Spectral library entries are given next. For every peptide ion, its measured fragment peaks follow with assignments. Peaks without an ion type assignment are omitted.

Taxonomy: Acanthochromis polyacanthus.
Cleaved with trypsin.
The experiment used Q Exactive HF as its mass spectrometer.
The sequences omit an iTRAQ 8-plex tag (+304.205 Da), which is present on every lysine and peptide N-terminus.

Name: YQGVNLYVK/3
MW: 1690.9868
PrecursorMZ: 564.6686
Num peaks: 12
101.071 7 imm Q
136.076 93 imm Y
305.211 34 whole tag
451.315 100 y1
468.273 26 b1
550.384 40 y2
596.332 17 b2
653.353 32 b3
713.444 16 y3
752.411 13 b4
866.463 32 b5
979.550 14 b6
How sure: 99%